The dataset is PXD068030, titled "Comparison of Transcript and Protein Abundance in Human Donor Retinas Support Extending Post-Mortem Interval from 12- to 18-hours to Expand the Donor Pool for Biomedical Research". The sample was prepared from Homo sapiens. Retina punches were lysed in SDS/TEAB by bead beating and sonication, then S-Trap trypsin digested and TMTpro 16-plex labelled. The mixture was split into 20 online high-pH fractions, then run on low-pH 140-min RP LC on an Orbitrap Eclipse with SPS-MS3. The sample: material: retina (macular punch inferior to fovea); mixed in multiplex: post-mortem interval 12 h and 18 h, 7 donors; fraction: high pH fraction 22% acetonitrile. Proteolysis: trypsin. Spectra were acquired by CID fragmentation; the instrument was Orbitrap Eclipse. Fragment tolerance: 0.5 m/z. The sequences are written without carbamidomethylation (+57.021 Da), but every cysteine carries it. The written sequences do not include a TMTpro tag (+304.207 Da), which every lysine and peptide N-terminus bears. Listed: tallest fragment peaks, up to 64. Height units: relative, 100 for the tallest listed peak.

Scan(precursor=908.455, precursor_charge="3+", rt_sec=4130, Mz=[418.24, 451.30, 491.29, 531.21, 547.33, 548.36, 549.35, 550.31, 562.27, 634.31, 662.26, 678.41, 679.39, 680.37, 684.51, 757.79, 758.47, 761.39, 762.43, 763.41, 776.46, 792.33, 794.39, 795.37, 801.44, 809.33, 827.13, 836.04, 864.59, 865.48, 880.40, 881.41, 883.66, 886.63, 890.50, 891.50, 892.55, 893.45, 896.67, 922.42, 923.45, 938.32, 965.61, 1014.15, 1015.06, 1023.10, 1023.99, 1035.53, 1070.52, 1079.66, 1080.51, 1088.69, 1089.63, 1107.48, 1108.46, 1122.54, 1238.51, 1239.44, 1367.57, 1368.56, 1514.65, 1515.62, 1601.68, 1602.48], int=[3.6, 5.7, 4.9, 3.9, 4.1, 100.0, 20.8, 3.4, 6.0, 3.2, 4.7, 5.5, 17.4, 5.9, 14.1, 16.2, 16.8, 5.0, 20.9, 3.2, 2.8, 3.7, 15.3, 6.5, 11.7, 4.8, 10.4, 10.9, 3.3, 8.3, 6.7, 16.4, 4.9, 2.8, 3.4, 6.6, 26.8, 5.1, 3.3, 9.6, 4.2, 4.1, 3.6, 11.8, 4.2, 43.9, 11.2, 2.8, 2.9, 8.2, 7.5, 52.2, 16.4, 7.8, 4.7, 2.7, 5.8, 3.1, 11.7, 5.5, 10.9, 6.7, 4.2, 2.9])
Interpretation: SVASNQSEMEFSSLQDMPK, probability 99%
PTMs: only the fixed ones
Molecular formula: C103[13C]14H189N25[15N]4O40S2
Calculated monoisotopic mass: 2722.3439 Da
Matched intensity: 72%
Source protein: Cell cycle and apoptosis regulator protein 2 (CCAR2, Q8N163)
Residues: 675-693
Measured neutral mass: 2722.343 Da
Order not fixed by the main ion series: S1-V2, S4-N5, S7-E8
Assigned peaks: 548.36 = y2; 1088.69 = b17++; 1023.10 = b16++; 892.55 = b14-H2O++; 549.35 = y2 isotope; 679.39 = y3; 757.79 = b11++; 794.39 = y4; 684.51 = b10++; 1014.15 = b16-H2O++; 801.44 = b12++; 1367.57 = b10; 1514.65 = b11; 836.04 = b13-H2O++; 922.42 = y5; 1079.66 = b17-H2O++; 1107.48 = b8; 1515.62 = b11 isotope; 891.50 = b6; 795.37 = y4 isotope; 562.27 = b3; 680.37 = y3 isotope; 1238.51 = b9; 451.30 = y1; 1368.56 = b10 isotope; 491.29 = b2; 1108.46 = b8 isotope; 1601.68 = b12; 923.45 = y5 isotope; 792.33 = b12-H2O++; 965.61 = b15++; 763.41 = b5; 1239.44 = b9 isotope; 1602.48 = b12 isotope; 1035.53 = y6; 776.46 = y4-H2O; 1122.54 = y7